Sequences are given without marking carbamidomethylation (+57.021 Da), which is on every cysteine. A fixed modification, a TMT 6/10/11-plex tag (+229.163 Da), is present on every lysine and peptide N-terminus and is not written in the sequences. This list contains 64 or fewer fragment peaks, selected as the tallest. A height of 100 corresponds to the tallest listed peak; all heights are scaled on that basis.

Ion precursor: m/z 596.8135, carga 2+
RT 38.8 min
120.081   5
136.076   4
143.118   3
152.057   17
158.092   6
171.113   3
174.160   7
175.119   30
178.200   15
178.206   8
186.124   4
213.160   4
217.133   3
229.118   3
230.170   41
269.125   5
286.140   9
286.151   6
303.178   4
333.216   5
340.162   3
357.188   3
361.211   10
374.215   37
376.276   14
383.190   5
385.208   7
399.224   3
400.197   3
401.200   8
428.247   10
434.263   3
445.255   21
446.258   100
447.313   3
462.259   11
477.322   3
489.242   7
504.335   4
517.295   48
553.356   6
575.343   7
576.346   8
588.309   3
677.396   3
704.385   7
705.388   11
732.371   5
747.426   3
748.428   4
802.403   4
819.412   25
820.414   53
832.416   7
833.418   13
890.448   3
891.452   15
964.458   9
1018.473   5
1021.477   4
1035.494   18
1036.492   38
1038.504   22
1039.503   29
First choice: MTLEDAQR
How sure: very high
PTMs: only the fixed ones
Chemical formula: C46[13C]4H86N13[15N]O17S
Mass error: +0.3 ppm
Cleavages seen: 7 of 7
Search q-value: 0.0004
Source protein: Kynurenine formamidase (Afmid, Q8K4H1)
Residues: 211-218
Neutral mass: 1191.612 Da
Explained peaks:
120.081   5 none
136.076   4 none
143.118   3 none
152.057   17 none
158.092   6 y1-NH3
171.113   3 none
174.160   7 none
175.119   30 y1
178.200   15 none
178.206   8 none
186.124   4 none
213.160   4 none
217.133   3 none
229.118   3 none
230.170   41 cleaved tag
269.125   5 none
286.140   9 none
286.151   6 y2-NH3
303.178   4 y2
333.216   5 a1
340.162   3 none
357.188   3 y3-NH3
361.211   10 b1
374.215   37 y3
376.276   14 none
383.190   5 none
385.208   7 none
399.224   3 none
400.197   3 none
401.200   8 none
428.247   10 none
434.263   3 a2
445.255   21 none
446.258   100 none
447.313   3 none
462.259   11 b2
477.322   3 none
489.242   7 y4
504.335   4 none
517.295   48 none
553.356   6 none
575.343   7 b3
576.346   8 none
588.309   3 none
677.396   3 none
704.385   7 b4
705.388   11 none
732.371   5 none
747.426   3 none
748.428   4 none
802.403   4 none
819.412   25 b5
820.414   53 none
832.416   7 y7
833.418   13 none
890.448   3 b6
891.452   15 none
964.458   9 none
1018.473   5 none
1021.477   4 none
1035.494   18 none
1036.492   38 none
1038.504   22 none
1039.503   29 none

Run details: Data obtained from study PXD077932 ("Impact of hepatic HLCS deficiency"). Organism(s): Mus musculus. Liver lysed in 8 M urea/TEAB, digested with LysC and trypsin, TMT 10-plex labelled, basic pH reverse-phase fractionation into 24 fractions, each run 2 h on Easy nLC 1200 with Orbitrap Fusion Lumos, HCD MS2. Sample conditions: run type: fraction series; material: liver; genotype: Hlcs floxed; time: 24 h fasted; tmt mix: eGFP-injected control and iCre-injected Hlcs liver knockout; fraction: 19. Peptides were produced with trypsin as the protease. Which instrument and fragmentation? Orbitrap Fusion Lumos and HCD.